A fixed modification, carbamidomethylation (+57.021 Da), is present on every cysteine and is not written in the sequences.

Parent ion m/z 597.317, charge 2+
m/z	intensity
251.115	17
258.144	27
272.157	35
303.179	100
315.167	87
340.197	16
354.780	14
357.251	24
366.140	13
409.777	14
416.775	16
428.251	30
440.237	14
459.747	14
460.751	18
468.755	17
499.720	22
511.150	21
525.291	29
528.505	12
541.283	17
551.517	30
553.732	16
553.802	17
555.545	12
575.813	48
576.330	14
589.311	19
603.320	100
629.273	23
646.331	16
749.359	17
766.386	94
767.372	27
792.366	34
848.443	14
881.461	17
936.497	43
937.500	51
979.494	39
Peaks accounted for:
  303.179 y2 +QR
  603.320 y5 +GKD
  766.386 y6 +Y
  440.237 y7(2+) +L
  936.497 y8 +G
  468.755 y8(2+)
  525.291 y9(2+) +L
  258.144 b2 +(+43.01)-TL
  315.167 b3 +G
  428.251 b4 +L
  749.359 y6-NH3
  459.747 y8-H2O(2+)
  937.500 y8+i
Peptide: (+43.01)-TLGLYGKDQR
Estimated probability: 80%
Not ruled out: anything else [20%]
Precursor neutral mass: 1192.619 Da

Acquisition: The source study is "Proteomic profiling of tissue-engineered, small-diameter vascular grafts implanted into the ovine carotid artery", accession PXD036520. organism=Ovis aries. Protease used: trypsin. Recorded on timsTOF Pro.